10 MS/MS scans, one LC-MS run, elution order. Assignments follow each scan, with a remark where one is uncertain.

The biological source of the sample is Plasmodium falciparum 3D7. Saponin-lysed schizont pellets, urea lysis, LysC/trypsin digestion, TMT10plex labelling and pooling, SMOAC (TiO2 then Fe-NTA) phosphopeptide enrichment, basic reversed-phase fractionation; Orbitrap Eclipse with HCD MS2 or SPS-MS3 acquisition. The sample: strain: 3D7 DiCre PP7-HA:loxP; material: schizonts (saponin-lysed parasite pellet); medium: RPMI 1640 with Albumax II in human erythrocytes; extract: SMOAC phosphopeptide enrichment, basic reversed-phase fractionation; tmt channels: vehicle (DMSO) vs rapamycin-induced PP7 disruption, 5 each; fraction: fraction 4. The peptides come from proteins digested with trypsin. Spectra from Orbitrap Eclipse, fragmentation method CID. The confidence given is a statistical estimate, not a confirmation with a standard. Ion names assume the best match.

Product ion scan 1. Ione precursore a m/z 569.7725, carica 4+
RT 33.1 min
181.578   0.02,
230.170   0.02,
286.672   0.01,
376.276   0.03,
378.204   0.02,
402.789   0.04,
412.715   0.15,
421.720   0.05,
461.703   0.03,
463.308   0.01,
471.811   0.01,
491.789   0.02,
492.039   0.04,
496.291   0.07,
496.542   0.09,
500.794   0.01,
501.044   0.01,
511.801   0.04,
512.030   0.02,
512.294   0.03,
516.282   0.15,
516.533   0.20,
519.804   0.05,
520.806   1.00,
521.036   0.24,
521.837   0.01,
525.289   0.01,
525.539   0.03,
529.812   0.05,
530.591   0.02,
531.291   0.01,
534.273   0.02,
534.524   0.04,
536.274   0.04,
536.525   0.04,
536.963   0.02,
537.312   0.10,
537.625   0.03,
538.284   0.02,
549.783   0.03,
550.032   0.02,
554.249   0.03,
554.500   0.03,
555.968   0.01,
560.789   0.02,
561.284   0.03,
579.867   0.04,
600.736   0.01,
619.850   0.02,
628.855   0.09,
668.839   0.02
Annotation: whole tag = 230.170 | b(3)++ = 286.672 | y(1) = 376.276 | b(6)-H3PO4++ = 378.204 | y(3)++ = 402.789 | b(7)-H3PO4++ = 461.703 | y(7)-H3PO4++ = 579.867 | b(9)-H2O++ = 600.736 | y(7)-H2O++ = 619.850 | y(7)++ = 628.855
Peptide candidates:
1) (tmt)-ARDGGS(ph)S(ph)PTSS(ph)AK(tmt)K(tmt): 10%
2) (tmt)-ARDGGS(ph)S(ph)PT(ph)SSAK(tmt)K(tmt): 10%
3) (tmt)-ARDGGS(ph)S(ph)PTS(ph)SAK(tmt)K(tmt): 5%
4) anything else: 75%
These differ only in where the modification sits.

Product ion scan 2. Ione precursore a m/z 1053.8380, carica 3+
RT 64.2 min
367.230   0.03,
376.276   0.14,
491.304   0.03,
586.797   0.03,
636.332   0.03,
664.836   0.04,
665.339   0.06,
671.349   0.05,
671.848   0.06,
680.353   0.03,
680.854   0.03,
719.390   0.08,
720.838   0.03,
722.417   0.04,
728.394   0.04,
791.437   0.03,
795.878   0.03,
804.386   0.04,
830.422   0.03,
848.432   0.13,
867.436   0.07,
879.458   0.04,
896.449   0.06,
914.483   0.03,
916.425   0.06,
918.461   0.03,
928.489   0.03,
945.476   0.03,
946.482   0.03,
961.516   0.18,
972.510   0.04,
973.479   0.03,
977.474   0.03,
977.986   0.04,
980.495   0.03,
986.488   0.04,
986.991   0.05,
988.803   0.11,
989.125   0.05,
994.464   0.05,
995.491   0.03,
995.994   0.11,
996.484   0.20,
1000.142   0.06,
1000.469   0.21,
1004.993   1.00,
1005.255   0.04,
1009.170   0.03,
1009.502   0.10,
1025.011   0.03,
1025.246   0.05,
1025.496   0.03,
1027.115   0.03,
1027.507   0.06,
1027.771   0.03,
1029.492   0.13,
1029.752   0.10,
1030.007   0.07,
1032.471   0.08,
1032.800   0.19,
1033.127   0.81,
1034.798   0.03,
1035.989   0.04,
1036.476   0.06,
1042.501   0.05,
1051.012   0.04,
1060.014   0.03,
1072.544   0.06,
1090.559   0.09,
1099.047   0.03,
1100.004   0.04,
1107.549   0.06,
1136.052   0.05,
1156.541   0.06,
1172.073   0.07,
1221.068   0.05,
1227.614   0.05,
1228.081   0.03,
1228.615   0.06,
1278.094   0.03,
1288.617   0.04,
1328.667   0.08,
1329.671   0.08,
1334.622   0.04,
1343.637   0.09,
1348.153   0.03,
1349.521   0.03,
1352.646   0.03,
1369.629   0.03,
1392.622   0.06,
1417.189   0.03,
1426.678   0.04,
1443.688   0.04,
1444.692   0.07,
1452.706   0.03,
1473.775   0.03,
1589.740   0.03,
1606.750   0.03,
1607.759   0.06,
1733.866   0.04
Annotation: b(1) = 367.230 | y(1) = 376.276 | y(2) = 491.304 | b(8)-H3PO4++ = 586.797 | b(9)-H3PO4++ = 636.332 | y(9)++ = 664.836 | y(9)++ iso1 = 665.339 | b(10)-H3PO4++ = 671.848 | y(4) = 719.390 | b(10)++ = 720.838 | b(4) = 722.417 | b(11)-H3PO4++ = 728.394 | b(5)-H3PO4 = 791.437 | y(5)-H2O = 830.422 | y(5) = 848.432 | b(13)-H3PO4++ = 867.436 | b(13)++ = 916.425 | b(6)-H3PO4 = 928.489 | y(14)++ = 945.476 | y(6) = 961.516 | b(15)-H3PO4++ = 986.488 | b(15)-H3PO4++ iso1 = 986.991 | y(15)-NH3++ = 994.464 | b(16)-H3PO4++ = 1051.012 | y(7)-H2O = 1072.544 | y(7) = 1090.559 | b(16)++ = 1100.004 | b(17)-H3PO4++ = 1107.549 | y(17)++ = 1136.052 | b(17)++ = 1156.541 | b(18)-H3PO4++ = 1172.073 | b(18)++ = 1221.068 | y(8) = 1227.614 | y(8) iso1 = 1228.615 | b(19)++ = 1278.094 | y(9) = 1328.667 | y(9) iso1 = 1329.671 | b(21)-H3PO4++ = 1343.637 | y(21)-H3PO4++ = 1348.153 | b(9) = 1369.629 | b(21)++ = 1392.622 | y(10)-NH3 = 1426.678 | y(10) = 1443.688 | y(11)-NH3 = 1589.740 | y(11) = 1606.750 | y(11) iso1 = 1607.759 | b(13)-H3PO4 = 1733.866
Peptide candidates:
1) (tmt)-HLQNS(ph)HEN(deam)VAIYDTHEIENNDK(tmt): 90%
Modifications: a TMT 6/10/11-plex tag on the N-terminus, phosphorylation on S5, deamidation on N8 and a TMT 6/10/11-plex tag on K22
Theoretical neutral mass: 3158.4712 Da
Intensity explained: 35%
Bonds covered: 17 of 21
Organism: Plasmodium falciparum

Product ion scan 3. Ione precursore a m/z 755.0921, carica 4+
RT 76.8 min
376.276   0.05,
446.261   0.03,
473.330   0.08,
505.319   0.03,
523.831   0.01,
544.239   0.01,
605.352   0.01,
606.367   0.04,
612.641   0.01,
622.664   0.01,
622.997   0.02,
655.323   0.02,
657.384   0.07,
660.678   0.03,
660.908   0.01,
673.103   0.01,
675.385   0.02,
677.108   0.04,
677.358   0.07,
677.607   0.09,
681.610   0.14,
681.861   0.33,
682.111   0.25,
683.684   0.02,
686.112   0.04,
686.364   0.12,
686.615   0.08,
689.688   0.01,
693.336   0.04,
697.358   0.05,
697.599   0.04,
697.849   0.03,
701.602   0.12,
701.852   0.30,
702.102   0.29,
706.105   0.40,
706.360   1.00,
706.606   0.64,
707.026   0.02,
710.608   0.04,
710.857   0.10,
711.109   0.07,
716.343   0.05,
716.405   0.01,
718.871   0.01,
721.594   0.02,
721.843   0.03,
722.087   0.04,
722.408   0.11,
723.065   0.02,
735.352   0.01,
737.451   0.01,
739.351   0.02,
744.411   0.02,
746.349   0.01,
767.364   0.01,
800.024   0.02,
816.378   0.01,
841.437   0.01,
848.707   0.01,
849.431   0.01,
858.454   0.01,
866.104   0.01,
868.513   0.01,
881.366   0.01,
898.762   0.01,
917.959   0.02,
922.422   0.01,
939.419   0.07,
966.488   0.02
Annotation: y(1) = 376.276 | y(2) = 505.319 | b(5)-H3PO4++ = 523.831 | y(3) = 606.367 | b(11)+++ = 655.323 | y(4)-H3PO4 = 675.385 | b(12)+++ = 693.336 | b(7)++ = 718.871 | b(9)++ = 849.431 | b(16)+++ = 881.366 | b(10)++ = 917.959
Peptide candidates:
1) (tmt)-ARK(tmt)YS(ph)YENFHENS(ph)S(ph)TEK(tmt): 70%
2) (tmt)-ARK(tmt)Y(ph)SYENFHENS(ph)S(ph)TEK(tmt): 5%
3) (tmt)-ARK(tmt)YSY(ph)ENFHENS(ph)S(ph)TEK(tmt): 5%
4) anything else: 20%
These differ only in where the modification sits.
Organism: Plasmodium falciparum

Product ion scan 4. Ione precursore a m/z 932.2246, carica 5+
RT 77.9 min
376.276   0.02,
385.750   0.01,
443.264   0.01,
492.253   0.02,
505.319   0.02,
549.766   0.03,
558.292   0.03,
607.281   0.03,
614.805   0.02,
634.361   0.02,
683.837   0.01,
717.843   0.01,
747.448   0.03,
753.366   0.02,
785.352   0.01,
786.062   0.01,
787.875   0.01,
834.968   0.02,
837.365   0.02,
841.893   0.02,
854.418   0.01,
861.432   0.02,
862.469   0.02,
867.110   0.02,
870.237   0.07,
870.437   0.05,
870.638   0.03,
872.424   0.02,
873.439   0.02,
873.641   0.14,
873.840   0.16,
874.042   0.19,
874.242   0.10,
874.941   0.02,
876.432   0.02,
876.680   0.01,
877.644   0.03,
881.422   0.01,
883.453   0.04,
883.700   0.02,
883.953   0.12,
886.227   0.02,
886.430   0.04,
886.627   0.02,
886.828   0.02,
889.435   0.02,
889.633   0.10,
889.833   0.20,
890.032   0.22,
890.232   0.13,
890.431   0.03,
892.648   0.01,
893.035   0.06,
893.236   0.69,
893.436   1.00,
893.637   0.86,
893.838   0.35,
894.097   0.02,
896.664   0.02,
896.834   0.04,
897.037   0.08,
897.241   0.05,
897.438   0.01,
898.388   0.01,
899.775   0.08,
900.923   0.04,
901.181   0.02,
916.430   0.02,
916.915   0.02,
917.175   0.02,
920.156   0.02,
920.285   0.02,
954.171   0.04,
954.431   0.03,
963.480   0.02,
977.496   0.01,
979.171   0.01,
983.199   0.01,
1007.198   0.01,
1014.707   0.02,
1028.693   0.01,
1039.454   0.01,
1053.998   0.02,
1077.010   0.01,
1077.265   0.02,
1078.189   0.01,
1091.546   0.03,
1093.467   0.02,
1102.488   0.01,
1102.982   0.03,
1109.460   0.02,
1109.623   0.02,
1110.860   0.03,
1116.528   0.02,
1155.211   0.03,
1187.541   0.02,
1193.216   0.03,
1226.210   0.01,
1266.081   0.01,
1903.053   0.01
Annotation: y(1) = 376.276 | b(3)-H3PO4++ = 385.750 | b(4)-H3PO4++ = 443.264 | b(4)++ = 492.253 | y(2) = 505.319 | b(5)++ = 549.766 | b(6)-H3PO4++ = 558.292 | b(6)++ = 607.281 | y(8)++ = 614.805 | y(3) = 634.361 | y(10)-H3PO4++ = 717.843 | y(4) = 747.448 | y(11)-H3PO4++ = 753.366 | b(9)++ = 785.352 | b(10)++ = 841.893 | y(5) = 862.469 | y(6) = 977.496 | y(7) = 1091.546 | b(14)-H2O++ = 1093.467 | b(14)++ = 1102.488 | b(14)++ iso1 = 1102.982
Peptide candidates:
1) (tmt)-NK(tmt)S(ph)DDDQNNIYENDIVNK(tmt)S(ph)AS(ph)HHNDDLEEK(tmt): 80%
2) (tmt)-NK(tmt)S(ph)DDDQNNIY(ph)ENDIVNK(tmt)SAS(ph)HHNDDLEEK(tmt): 5%
These differ only in where the modification sits.
Organism: Plasmodium falciparum

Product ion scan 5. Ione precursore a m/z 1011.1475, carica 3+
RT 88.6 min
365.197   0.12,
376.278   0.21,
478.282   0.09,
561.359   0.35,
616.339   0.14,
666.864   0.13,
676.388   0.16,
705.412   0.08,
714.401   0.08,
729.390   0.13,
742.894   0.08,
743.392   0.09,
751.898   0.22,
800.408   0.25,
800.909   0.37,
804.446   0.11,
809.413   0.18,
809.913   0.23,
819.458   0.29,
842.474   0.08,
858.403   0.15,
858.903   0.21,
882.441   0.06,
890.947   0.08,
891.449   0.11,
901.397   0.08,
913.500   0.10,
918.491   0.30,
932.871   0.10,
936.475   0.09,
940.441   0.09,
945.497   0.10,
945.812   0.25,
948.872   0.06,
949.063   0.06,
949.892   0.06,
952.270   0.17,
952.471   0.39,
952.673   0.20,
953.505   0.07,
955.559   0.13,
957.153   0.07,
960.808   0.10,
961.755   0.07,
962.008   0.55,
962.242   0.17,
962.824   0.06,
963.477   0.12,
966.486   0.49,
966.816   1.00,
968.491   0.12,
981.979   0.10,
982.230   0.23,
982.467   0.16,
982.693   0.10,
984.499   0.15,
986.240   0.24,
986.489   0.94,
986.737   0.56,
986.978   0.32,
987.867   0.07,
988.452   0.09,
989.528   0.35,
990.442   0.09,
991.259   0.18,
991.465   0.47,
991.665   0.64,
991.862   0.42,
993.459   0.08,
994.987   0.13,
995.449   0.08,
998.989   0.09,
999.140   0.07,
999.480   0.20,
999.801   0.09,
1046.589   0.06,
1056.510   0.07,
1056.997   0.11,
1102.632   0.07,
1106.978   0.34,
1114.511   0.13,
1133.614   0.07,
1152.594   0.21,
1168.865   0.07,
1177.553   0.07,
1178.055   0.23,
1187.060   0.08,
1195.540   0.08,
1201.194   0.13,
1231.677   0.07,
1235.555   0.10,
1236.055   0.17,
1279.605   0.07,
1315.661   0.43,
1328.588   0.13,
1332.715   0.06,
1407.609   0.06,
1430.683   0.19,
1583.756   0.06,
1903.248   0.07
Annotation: b(4)++ = 365.197 | y(1) = 376.278 | b(6)++ = 478.282 | y(3) = 561.359 | b(8)++ = 616.339 | b(9)++ = 666.864 | y(4) = 676.388 | b(4) = 729.390 | b(11)-H3PO4++ = 751.898 | y(5) = 804.446 | b(12)-H3PO4++ = 809.413 | b(12)-H3PO4++ iso1 = 809.913 | b(5) = 842.474 | b(12)++ = 858.403 | b(12)++ iso1 = 858.903 | b(13)-H3PO4++ = 890.947 | b(13)-H3PO4++ iso1 = 891.449 | y(6) = 918.491 | b(6) = 955.559 | y(7) = 989.528 | b(7) = 1102.632 | y(8) = 1152.594 | b(8) = 1231.677 | b(18)++ = 1235.555 | b(18)++ iso1 = 1236.055 | y(9) = 1315.661 | b(9) = 1332.715 | y(10) = 1430.683 | b(11)-NH3 = 1583.756
Peptide candidates:
1) (tmt)-NRNDIIFETS(ph)TDYYANQDNAK(tmt) with an M+1 precursor: 60%
2) (tmt)-NRNDIIFETST(ph)DYYANQDNAK(tmt) with an M+1 precursor: 35%
These differ only in where the modification sits.
Organism: Plasmodium falciparum

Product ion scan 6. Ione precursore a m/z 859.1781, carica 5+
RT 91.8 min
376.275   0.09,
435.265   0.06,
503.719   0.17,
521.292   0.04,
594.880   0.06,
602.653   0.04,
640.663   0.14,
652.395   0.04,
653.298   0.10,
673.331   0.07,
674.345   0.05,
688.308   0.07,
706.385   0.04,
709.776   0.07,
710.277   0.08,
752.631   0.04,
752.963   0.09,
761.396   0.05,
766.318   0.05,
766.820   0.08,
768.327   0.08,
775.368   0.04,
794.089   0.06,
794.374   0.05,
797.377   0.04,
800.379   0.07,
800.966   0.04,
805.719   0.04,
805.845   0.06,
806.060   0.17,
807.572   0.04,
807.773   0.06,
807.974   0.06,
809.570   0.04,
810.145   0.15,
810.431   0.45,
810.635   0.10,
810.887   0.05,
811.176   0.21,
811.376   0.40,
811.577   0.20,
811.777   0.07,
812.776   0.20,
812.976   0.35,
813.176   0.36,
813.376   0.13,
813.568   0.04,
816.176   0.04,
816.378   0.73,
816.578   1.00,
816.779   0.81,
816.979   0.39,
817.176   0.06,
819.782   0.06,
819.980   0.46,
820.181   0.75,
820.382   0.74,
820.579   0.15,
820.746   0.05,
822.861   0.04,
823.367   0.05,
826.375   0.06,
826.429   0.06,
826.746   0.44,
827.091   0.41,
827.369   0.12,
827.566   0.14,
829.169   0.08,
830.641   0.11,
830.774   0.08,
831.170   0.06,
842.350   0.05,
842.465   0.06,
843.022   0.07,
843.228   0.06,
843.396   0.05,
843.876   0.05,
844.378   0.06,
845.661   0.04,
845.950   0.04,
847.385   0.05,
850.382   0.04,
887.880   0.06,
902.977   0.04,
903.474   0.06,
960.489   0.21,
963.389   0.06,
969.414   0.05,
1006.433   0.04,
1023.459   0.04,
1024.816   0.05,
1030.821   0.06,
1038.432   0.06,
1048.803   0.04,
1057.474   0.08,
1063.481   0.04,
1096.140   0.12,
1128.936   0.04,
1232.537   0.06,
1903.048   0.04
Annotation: b(5)+++ = 435.265 | y(8)++ = 503.719 | b(7)+++ = 521.292 | b(4)++ = 594.880 | b(10)+++ = 640.663 | b(5)++ = 652.395 | y(5) = 653.298 | y(11)++ = 709.776 | y(11)++ iso1 = 710.277 | y(12)++ = 766.318 | y(12)++ iso1 = 766.820 | y(6) = 768.327 | y(13)++ = 822.861 | y(13)++ iso1 = 823.367 | b(8)++ = 845.950 | b(9)++ = 902.977 | b(9)++ iso1 = 903.474 | b(10)++ = 960.489 | y(8) = 1006.433
Peptide candidates:
1) (tmt)-K(tmt)K(tmt)EDDEEENDT(ph)S(ph)SYELLHC(cam)DTHDSNYNR with an M+1 precursor: 15%
2) (tmt)-K(tmt)K(tmt)EDDEEENDTS(ph)S(ph)YELLHC(cam)DTHDSNYNR with an M+1 precursor: 10%
3) (tmt)-K(tmt)K(tmt)EDDEEENDT(ph)SS(ph)YELLHC(cam)DTHDSNYNR with an M+1 precursor: 10%
4) anything else: 65%
These differ only in where the modification sits.

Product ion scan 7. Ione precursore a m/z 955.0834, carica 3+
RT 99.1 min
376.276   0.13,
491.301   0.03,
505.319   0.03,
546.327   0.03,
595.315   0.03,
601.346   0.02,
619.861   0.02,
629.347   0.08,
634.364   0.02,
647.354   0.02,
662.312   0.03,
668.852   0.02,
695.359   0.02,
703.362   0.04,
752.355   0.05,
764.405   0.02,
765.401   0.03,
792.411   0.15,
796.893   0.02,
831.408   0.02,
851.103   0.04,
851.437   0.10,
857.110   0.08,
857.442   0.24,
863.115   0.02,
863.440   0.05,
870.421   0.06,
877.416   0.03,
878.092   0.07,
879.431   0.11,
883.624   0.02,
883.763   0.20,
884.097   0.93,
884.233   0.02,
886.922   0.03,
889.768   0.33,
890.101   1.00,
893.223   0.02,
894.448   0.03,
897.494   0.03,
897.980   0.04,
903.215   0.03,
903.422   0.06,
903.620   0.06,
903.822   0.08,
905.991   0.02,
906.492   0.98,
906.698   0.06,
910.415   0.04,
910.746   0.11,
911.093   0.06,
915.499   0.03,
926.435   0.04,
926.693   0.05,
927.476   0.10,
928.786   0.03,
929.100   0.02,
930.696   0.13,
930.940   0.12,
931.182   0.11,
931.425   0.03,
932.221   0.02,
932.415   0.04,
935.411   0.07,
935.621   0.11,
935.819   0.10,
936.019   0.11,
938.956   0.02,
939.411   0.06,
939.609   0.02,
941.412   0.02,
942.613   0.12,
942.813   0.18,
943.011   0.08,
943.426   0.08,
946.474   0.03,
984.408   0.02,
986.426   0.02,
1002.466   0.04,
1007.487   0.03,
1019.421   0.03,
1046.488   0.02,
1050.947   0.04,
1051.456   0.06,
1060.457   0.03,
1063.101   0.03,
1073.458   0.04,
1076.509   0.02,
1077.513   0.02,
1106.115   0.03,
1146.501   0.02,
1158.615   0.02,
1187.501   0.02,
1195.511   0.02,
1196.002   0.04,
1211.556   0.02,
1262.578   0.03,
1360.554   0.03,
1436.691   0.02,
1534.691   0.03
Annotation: y(1) = 376.276 | y(2) = 491.301 | y(6)-H3PO4++ = 546.327 | y(6)++ = 595.315 | b(3) = 601.346 | y(7)-H3PO4++ = 619.861 | y(4)-H2O = 647.354 | y(7)++ = 668.852 | y(8)-H3PO4++ = 703.362 | y(8)++ = 752.355 | b(4) = 764.405 | a(5) = 851.437 | b(5) = 879.431 | y(12)-NH3++ = 984.408 | b(6) = 1007.487 | b(13)-H3PO4++ = 1050.947 | b(13)-H3PO4++ iso1 = 1051.456 | b(7)-H3PO4 = 1076.509 | b(7)-H3PO4 iso1 = 1077.513 | b(16)-H3PO4++ = 1195.511 | b(16)-H3PO4++ iso1 = 1196.002 | b(9)-H3PO4 = 1262.578 | b(9) = 1360.554
Peptide candidates:
1) (tmt)-EIEYDQS(ph)ADS(ph)FS(ph)K(tmt)SSDK(tmt): 35%
2) (tmt)-EIEYDQS(ph)ADS(ph)FSK(tmt)S(ph)SDK(tmt): 25%
3) (tmt)-EIEYDQS(ph)ADS(ph)FSK(tmt)SS(ph)DK(tmt): 25%
These differ only in where the modification sits.
Organism: Plasmodium falciparum

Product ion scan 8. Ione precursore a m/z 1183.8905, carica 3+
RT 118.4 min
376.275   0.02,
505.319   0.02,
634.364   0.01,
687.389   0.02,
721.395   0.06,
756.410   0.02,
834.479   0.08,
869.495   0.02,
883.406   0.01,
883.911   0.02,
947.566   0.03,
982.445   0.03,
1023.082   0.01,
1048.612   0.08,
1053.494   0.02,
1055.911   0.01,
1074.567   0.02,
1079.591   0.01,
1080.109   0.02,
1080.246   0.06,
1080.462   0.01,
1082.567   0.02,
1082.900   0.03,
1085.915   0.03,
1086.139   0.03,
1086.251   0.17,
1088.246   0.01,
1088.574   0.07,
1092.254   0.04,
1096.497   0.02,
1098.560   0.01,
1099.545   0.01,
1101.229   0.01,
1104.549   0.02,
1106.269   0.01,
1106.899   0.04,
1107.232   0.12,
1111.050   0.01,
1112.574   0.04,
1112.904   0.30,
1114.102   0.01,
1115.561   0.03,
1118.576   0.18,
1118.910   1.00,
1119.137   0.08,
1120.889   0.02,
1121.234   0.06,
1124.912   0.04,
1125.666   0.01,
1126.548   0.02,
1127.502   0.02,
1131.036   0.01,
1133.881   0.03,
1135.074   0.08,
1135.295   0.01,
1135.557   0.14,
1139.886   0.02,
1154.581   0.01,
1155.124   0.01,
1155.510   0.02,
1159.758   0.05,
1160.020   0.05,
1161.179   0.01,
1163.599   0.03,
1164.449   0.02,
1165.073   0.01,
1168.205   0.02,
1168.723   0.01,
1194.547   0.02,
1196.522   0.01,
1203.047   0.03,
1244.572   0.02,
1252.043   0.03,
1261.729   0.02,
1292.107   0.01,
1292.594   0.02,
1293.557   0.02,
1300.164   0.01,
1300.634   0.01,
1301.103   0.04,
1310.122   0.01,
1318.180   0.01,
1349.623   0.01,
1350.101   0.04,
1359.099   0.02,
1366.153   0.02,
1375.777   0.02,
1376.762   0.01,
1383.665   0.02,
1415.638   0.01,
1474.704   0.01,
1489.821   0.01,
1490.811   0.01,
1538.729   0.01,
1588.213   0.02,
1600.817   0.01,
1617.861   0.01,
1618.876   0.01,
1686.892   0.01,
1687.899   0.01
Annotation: y(1) = 376.275 | y(2) = 505.319 | y(3) = 634.364 | b(4) = 687.389 | y(4) = 721.395 | b(5)-H3PO4 = 756.410 | y(5) = 834.479 | b(6)-H3PO4 = 869.495 | b(10)++ = 883.406 | b(10)++ iso1 = 883.911 | y(6) = 947.566 | y(7) = 1048.612 | y(15)-H3PO4++ = 1079.591 | b(7) = 1127.502 | b(8)-H3PO4 = 1196.522 | y(9) = 1261.729 | y(17)++ = 1292.107 | b(17)-NH3++ = 1293.557 | b(18)-NH3++ = 1350.101 | b(19)-H3PO4++ = 1366.153 | y(10) = 1375.777 | y(11) = 1489.821 | y(11) iso1 = 1490.811 | b(22)-H3PO4++ = 1538.729 | y(12) = 1617.861 | y(12) iso1 = 1618.876 | y(13)-H3PO4 = 1686.892 | y(13)-H3PO4 iso1 = 1687.899
Peptide candidates:
1) (tmt)-ELTNS(ph)LC(cam)S(ph)NK(tmt)S(ph)QNNNVTILSEEK(tmt): 85%
2) anything else: 15%
Modifications: a TMT 6/10/11-plex tag on the N-terminus, phosphorylation on S5, carbamidomethylation on C7, phosphorylation on S8, a TMT 6/10/11-plex tag on K10, phosphorylation on S11 and a TMT 6/10/11-plex tag on K23
Theoretical neutral mass: 3548.6481 Da
Intensity explained: 15%
Bonds covered: 15 of 22
Organism: Plasmodium falciparum

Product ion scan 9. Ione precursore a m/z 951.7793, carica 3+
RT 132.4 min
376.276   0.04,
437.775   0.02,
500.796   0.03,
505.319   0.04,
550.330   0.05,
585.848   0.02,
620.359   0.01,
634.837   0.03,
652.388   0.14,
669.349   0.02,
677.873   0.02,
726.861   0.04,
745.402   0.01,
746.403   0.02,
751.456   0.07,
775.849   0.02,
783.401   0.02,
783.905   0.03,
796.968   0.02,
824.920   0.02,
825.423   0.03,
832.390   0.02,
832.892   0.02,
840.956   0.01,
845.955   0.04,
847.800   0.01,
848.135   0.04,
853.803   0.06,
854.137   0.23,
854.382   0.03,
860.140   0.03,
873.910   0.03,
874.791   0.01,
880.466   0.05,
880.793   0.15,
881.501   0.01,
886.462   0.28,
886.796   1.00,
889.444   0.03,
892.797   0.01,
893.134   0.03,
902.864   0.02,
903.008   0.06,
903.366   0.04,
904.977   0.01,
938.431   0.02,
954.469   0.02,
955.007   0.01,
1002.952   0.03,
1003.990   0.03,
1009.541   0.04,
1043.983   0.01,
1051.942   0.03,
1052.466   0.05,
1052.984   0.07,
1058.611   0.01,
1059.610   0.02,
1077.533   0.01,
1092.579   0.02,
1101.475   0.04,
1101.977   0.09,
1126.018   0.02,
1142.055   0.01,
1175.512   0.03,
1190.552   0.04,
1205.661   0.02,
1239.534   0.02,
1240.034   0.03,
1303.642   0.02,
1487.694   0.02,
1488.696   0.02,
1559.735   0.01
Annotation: y(1) = 376.276 | b(4)++ = 437.775 | b(6)-H3PO4++ = 500.796 | y(2) = 505.319 | b(7)-H3PO4++ = 550.330 | b(8)-H3PO4++ = 585.848 | b(8)++ = 634.837 | y(3) = 652.388 | b(9)-H3PO4++ = 669.349 | b(10)-H3PO4++ = 726.861 | y(4) = 751.456 | b(10)++ = 775.849 | b(11)-H3PO4++ = 783.401 | b(11)-H3PO4++ iso1 = 783.905 | b(11)++ = 832.390 | b(11)++ iso1 = 832.892 | b(12)-H3PO4++ = 873.910 | b(13)-H3PO4++ = 938.431 | b(14)-H3PO4++ = 1002.952 | y(6) = 1009.541 | b(14)++ = 1051.942 | y(7)-H3PO4 = 1092.579 | b(15)++ = 1101.475 | b(15)++ iso1 = 1101.977 | b(16)-H3PO4++ = 1126.018 | y(7) = 1190.552 | y(8)-H3PO4 = 1205.661 | b(17)++ = 1239.534 | b(17)++ iso1 = 1240.034 | y(8) = 1303.642 | y(10)-H3PO4 = 1487.694 | y(10)-H3PO4 iso1 = 1488.696
Peptide candidates:
1) (tmt)-K(tmt)SAEGS(ph)VAS(ph)DIT(ph)EEVFEK(tmt): 90%
Modifications: a TMT 6/10/11-plex tag on the N-terminus, a TMT 6/10/11-plex tag on K1, phosphorylation on S6, phosphorylation on S9, phosphorylation on T12 and a TMT 6/10/11-plex tag on K18
Theoretical neutral mass: 2852.3144 Da
Intensity explained: 29%
Bonds covered: 9 of 17
Organism: Plasmodium falciparum

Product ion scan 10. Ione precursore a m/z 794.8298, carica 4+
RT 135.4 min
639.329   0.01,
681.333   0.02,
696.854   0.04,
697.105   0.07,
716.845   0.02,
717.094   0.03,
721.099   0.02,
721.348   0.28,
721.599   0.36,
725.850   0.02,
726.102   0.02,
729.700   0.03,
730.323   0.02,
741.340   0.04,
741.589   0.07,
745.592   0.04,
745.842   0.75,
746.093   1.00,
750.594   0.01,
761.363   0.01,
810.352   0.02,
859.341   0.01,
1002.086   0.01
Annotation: y(9)-H3PO4++ = 681.333 | y(9)++ = 730.323 | b(11)-H3PO4++ = 810.352 | b(11)++ = 859.341
Peptide candidates:
1) (tmt)-NS(ph)YFSREIS(ph)EDFFAS(ph)NS(ph)RNK(tmt): 20%
2) (tmt)-NS(ph)YFS(ph)REISEDFFAS(ph)NS(ph)RNK(tmt): 20%
3) (tmt)-NSYFS(ph)REIS(ph)EDFFAS(ph)NS(ph)RNK(tmt): 10%
4) anything else: 50%
These differ only in where the modification sits.